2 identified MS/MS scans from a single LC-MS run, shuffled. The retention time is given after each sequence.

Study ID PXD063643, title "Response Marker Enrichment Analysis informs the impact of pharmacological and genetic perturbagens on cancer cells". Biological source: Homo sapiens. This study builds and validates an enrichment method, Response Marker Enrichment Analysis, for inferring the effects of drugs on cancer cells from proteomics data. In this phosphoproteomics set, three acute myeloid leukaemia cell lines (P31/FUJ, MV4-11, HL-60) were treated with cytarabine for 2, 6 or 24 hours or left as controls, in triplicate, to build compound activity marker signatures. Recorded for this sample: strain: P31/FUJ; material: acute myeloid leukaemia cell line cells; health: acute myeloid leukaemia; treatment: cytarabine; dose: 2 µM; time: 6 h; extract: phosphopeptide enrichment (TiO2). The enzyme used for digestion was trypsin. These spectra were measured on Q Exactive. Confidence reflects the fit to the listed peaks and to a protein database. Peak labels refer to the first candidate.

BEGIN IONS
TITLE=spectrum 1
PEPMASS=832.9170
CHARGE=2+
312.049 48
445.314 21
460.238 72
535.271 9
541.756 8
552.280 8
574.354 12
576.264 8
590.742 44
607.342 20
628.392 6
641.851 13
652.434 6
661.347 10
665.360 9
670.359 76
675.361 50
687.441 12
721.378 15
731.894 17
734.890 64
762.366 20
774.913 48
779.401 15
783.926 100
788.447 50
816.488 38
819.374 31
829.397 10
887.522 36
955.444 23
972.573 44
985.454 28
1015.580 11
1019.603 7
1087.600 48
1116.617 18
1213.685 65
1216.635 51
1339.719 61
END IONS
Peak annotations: 460.238: y4+ | 675.361: y6+ +SK | 788.447: y7+ +I | 887.522: y8+ +V | 1015.580: y9+ +Q | 1116.617: y10+ +T | 1213.685: y11+ +P | 607.342: y11++ | 641.851: y12-H3PO4++ | 1339.719: y13-H3PO4+ | 670.359: y13-H3PO4++ | 552.280: b6-H3PO4+ | 779.401: b8-H3PO4+ | 783.926: parent-H3PO4++
Peptide call: NLGS(+79.97)PTQVISKPESK (very strong, 99%)
Recorded at 27.1 min

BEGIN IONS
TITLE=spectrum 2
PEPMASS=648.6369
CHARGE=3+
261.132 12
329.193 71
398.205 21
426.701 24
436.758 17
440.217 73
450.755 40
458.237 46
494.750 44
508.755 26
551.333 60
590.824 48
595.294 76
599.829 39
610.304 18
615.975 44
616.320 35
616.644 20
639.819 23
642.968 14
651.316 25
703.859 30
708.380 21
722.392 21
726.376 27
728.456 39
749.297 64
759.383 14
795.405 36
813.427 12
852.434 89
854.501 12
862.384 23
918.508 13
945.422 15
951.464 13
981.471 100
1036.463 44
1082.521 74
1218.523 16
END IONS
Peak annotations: 329.193: y3+ +PGR | 458.237: y4+ +E | 595.294: y5+ +H | 708.380: y6+ +L | 795.405: y7+ +S | 398.205: y7++ | 852.434: y8+ +G | 981.471: y9+ +E | 1082.521: y10+ +T | 703.859: y13++ +PNL | 749.297: b6+ | 862.384: b7+ +L | 651.316: b6-H3PO4+ | 945.422: b8-H2O+ | 1218.523: b11-H2O+ | 759.383: b14-H3PO4++ | 615.975: parent-H3PO4+++ | 642.968: parent-NH3+++
Peptide call: DRS(+79.97)VPNLTEGSLHEPGR (very strong, 99%)
Recorded at 29.5 min